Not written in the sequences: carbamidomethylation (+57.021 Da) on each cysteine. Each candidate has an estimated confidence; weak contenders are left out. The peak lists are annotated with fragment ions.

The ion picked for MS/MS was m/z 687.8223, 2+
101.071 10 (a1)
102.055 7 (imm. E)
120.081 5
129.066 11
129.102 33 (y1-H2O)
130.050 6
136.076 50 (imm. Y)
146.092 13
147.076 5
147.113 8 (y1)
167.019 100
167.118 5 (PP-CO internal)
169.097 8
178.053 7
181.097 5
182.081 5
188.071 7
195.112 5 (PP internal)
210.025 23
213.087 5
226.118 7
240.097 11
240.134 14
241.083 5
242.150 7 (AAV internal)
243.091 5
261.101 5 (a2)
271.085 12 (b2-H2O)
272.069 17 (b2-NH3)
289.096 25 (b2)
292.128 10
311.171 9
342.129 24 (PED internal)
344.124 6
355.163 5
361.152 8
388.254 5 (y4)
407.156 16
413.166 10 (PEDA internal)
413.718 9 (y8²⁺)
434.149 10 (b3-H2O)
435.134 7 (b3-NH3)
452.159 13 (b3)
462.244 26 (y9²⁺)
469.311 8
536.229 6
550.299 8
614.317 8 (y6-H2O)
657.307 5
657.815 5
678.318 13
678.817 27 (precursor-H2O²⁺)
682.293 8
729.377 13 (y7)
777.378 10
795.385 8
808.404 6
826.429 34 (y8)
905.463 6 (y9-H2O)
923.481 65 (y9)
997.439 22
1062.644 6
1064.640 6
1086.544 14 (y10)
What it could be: {"QCYPPPEDAAVK": "99%"}
Formula: C60H91N15O20S
Monoisotopic mass: 1373.6286 Da
Share of listed intensity explained: 53%
Bonds covered: 6 of 11
Protein: AP-2 complex subunit alpha-1 (AP2A1, O95782)
Protein's organism: Homo sapiens
Precursor neutral mass: 1373.630 Da
Cleavage: one end was not made by the enzyme
Order not shown by the fragments: Q1-C2, P6-D8, A9-V11

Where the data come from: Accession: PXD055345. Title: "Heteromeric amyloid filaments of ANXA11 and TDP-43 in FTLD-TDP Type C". Organism(s): Homo sapiens. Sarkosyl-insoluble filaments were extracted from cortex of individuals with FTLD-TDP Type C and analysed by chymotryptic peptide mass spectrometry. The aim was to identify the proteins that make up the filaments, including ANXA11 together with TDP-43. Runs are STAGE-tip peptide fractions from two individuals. Sample conditions: material: prefrontal cortex, sarkosyl-insoluble filament extract; clinical group: FTLD-TDP type C; extract: sarkosyl-insoluble, chymotrypsin digest; fraction: 1. Proteolysis was carried out with chymotrypsin. The measurements used Q Exactive Plus as the mass spectrometer and HCD for fragmentation.